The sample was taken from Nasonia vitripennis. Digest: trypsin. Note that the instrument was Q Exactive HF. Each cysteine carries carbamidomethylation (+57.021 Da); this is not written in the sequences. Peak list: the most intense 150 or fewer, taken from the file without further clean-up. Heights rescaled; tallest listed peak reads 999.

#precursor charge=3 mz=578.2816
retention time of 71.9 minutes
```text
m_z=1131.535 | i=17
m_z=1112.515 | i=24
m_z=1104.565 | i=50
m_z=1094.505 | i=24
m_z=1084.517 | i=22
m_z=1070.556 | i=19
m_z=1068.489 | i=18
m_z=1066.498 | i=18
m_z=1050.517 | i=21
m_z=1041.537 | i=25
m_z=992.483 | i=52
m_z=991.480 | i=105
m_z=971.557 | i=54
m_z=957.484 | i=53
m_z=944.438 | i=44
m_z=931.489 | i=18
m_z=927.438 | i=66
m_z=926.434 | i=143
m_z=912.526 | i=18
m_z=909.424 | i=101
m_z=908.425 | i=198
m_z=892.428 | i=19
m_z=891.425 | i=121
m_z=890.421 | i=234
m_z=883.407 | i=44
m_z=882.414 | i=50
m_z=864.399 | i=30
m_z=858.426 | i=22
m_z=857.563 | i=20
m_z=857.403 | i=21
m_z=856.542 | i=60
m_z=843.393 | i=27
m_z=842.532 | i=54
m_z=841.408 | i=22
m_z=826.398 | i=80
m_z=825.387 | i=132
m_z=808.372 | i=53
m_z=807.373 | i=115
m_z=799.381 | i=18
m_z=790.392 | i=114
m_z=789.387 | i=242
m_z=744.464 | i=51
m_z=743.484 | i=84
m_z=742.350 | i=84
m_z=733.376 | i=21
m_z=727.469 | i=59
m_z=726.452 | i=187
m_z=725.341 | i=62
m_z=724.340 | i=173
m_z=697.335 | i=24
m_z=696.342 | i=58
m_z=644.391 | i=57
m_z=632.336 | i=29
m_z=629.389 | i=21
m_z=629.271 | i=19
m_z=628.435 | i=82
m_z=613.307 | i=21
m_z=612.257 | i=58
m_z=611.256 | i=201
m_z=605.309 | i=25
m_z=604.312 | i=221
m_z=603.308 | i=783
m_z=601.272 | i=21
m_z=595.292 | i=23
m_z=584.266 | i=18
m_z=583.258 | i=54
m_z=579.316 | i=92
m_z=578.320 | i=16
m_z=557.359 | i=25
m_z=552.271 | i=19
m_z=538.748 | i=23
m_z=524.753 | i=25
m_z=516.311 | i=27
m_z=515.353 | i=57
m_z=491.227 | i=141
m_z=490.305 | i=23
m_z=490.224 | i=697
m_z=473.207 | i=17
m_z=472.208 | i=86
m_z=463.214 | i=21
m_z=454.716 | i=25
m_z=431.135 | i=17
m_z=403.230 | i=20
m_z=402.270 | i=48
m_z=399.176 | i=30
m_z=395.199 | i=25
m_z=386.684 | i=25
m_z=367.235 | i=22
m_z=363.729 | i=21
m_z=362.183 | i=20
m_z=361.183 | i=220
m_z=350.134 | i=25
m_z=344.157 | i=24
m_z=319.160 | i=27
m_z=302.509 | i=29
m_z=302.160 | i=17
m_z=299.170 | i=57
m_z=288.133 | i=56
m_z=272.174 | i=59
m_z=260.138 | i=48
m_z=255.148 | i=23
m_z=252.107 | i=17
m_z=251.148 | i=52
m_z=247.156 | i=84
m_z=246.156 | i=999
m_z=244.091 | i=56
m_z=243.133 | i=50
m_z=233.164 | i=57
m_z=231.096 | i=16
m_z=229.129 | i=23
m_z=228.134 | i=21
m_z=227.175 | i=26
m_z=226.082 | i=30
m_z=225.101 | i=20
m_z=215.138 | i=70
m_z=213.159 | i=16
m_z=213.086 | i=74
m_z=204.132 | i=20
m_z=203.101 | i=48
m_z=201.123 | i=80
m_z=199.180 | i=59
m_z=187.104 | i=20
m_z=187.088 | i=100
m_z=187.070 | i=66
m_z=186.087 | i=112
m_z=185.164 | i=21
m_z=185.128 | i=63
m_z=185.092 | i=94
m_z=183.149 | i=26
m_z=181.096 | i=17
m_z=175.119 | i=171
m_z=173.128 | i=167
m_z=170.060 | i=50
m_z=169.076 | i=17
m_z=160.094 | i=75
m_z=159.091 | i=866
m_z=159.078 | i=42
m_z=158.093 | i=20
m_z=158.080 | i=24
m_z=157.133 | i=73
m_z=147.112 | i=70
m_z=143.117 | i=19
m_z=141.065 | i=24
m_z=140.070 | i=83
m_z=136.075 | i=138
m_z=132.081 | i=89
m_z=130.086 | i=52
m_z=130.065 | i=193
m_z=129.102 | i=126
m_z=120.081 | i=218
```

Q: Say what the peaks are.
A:
175.119	y1+ +R
246.156	y2+ +A
361.183	y3+ +D
181.096	y3++
490.224	y4+ +E
603.308	y5+ +L
302.160	y5++
789.387	y6+ +W
395.199	y6++
991.480	y8+ +TT
1104.565	y9+ +L
231.096	b2+ +ET
629.271	b5+ +FNH
742.350	b6+ +L
843.393	b7+ +T
944.438	b8+ +T
158.093	y1-NH3+
229.129	y2-NH3+
344.157	y3-NH3+
386.684	y6-NH3++
213.086	b2-H2O+
611.256	b5-H2O+
724.340	b6-H2O+
825.387	b7-H2O+
926.434	b8-H2O+
1112.515	b9-H2O+
613.307	b10-H2O++
203.101	a2+
601.272	a5+
187.070	int DA
215.138	int LT
243.133	int LE
251.148	int HL
252.107	int NH
260.138	int TW-CO
288.133	int TW
399.176	int FNH
120.081	immonium F
159.091	immonium W
160.094	immonium W 13C
247.156	y2+ 13C
362.183	y3+ 13C
491.227	y4+ 13C
604.312	y5+ 13C
612.257	b5-H2O+ 13C
725.341	b6-H2O+ 13C
790.392	y6+ 13C
927.438	b8-H2O+ 13C
992.483	y8+ 13C

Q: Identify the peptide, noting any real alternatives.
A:
#1 ETFNHLTTWLEDAR - high, 99%

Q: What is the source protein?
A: Ras-related protein Rab-2A (100119318, A0A7M7G7Y9), residues 92 to 105.